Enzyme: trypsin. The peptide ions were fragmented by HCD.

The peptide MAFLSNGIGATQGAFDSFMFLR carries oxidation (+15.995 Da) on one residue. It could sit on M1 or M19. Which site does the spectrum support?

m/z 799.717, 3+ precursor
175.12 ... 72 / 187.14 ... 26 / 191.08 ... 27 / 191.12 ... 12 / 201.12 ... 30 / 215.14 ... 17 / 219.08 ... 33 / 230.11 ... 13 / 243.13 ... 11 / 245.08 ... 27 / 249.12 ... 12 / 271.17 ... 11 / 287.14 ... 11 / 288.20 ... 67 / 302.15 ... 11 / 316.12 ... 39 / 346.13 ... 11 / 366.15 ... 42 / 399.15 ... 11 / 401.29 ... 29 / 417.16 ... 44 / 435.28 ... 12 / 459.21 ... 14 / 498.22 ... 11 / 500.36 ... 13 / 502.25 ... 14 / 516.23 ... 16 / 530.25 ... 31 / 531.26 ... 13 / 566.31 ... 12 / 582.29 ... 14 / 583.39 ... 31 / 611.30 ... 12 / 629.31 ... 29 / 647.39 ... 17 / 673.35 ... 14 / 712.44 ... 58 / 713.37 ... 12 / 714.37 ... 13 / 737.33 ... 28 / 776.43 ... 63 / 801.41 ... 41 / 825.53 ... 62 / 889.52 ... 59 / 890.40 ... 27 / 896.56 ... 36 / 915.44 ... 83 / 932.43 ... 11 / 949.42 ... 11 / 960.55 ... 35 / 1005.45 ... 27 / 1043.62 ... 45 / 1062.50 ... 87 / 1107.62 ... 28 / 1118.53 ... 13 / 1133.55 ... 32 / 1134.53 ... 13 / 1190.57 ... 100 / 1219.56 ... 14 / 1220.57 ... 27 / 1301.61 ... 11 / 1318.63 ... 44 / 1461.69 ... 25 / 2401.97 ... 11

The answer is M1, corresponding to M(ox)AFLSNGIGATQGAFDSFMFLR. Supporting ion data: y(8) at 1062.50, y(10) at 1190.57 and y(11) at 1318.63. Fit: M1, not M19.

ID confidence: near certain, 99%
Ion assignments: {"175.12": "y(1)", "191.08": "a(2)", "219.08": "b(2)", "230.11": "internal GAT", "271.17": "y(2)-NH3", "287.14": "internal TQG", "288.20": "y(2)", "302.15": "b(3)-CH4SO", "366.15": "b(3)", "435.28": "y(3)", "566.31": "y(4)", "713.37": "y(5)", "737.33": "b(7)", "890.40": "b(9)-NH3", "915.44": "y(7)", "1062.50": "y(8)", "1133.55": "y(9)", "1190.57": "y(10)", "1301.61": "y(11)-NH3", "1318.63": "y(11)"}